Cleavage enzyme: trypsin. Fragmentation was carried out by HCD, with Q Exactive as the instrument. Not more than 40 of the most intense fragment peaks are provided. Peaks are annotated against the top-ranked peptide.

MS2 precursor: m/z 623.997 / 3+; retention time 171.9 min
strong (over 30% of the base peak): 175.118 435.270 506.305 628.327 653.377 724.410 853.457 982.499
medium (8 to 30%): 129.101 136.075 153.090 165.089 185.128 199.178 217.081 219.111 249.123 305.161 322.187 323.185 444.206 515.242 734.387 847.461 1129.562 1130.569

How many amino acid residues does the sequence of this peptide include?
Residue count: 16.

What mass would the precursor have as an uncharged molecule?
Applying (m/z − 1.00728) × 3 yields 1868.969 Da.

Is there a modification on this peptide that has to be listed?
No, there is none to report.

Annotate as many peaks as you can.
| m/z | ion |
|---|---|
| 175.118 | y1 +R |
| 322.187 | y2 +F |
| 435.270 | y3 +I |
| 506.305 | y4 +A |
| 653.377 | y5 +F |
| 724.410 | y6 +A |
| 853.457 | y7 +E |
| 982.499 | y8 +E |
| 1129.562 | y9 +F |
| 185.128 | b2 +IA |
| 628.327 | b6 |
| 305.161 | y2-NH3 |
| 219.111 | int(AF) |
| 444.206 | int(ISNE) |
| 1130.569 | y9 isotope |

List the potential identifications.
  IAISNELFEEAFAIFR, confident, 99%

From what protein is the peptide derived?
Clathrin heavy chain 1 (Cltc, Q68FD5), residues 1058 to 1073 (other genes whose proteins hold it: 1).

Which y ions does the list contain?
y1, y2, y3, y4, y5, y6, y7, y8 and y9.